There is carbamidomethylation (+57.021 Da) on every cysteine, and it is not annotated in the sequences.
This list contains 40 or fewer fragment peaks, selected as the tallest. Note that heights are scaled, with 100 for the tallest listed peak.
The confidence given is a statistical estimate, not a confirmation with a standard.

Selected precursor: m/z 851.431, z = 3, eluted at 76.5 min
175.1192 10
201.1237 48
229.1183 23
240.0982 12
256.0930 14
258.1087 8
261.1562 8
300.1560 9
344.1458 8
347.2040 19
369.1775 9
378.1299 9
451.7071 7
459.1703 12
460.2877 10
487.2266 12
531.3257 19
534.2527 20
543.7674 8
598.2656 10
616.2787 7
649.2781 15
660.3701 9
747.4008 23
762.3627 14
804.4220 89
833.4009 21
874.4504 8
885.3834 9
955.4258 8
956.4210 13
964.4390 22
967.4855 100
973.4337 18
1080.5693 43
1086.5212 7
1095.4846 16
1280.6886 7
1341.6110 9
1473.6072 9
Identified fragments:
y1 175.1192
internal SL 201.1237
b2-H2O 240.0982
b2 258.1087
internal AID 300.1560
y3 347.2040
y4 460.2877
y5 531.3257
b5-H2O 598.2656
b5 616.2787
y6 660.3701
y7 747.4008
y8 804.4220
b8-NH3 885.3834
b9-H2O 955.4258
b9-NH3 956.4210
y9 967.4855
b9 973.4337
y10 1080.5693
b10 1086.5212
y12 1280.6886
b13-H2O 1341.6110
ID: EQLNMNTAAIDASLIYGSEAITAR (99%)
Modifications: none
Monoisotopic mass: 2551.2588 Da
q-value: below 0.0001
Neutral mass: 2551.271 Da
Order not shown by the fragments: E1-Q2, L3-M5, N6-A9, D11-A12, S13-L14, T22-A23
Further peaks fit a co-eluting peptide: DIDDFMMALDGSENK [z=2] - b2 229.1183, y2 261.1562, b3 344.1458, b4 459.1703, y5 534.2527, y6 649.2781, y7 762.3627, y8 833.4009, y9 964.4390, y10 1095.4846

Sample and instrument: The proteins underwent trypsin digestion. Fragment ions were generated by HCD.